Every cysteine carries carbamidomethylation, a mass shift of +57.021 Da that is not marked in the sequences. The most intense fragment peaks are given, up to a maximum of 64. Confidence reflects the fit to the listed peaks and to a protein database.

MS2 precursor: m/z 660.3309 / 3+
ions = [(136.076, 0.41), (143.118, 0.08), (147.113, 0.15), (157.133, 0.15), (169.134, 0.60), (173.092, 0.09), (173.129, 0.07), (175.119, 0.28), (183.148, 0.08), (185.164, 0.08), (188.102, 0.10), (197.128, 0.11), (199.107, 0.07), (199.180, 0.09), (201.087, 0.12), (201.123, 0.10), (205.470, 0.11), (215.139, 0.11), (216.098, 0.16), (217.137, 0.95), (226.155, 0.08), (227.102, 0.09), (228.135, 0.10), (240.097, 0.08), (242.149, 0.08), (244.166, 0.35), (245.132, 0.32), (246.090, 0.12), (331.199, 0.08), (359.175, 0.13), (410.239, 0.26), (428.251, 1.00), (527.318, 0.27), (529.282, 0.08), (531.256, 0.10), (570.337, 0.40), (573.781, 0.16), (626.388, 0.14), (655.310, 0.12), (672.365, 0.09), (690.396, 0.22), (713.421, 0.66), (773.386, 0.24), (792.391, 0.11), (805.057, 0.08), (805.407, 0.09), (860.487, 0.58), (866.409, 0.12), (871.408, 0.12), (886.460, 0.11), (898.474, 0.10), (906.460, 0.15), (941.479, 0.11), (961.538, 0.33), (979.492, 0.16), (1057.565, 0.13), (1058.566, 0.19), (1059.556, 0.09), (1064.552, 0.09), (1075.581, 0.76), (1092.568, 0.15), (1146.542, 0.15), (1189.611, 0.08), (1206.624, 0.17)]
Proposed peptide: unassigned

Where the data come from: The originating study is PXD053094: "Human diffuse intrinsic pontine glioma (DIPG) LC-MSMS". Species: Homo sapiens. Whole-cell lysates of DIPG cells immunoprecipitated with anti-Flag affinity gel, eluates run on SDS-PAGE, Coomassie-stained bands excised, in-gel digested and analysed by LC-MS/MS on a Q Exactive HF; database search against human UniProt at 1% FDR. Sample details: material: anti-Flag immunoprecipitate from whole-cell lysate; extract: Flag affinity pull-down, SDS-PAGE gel bands. Cleaved with trypsin. Tandem mass spectra were obtained on Q Exactive HF by means of HCD fragmentation.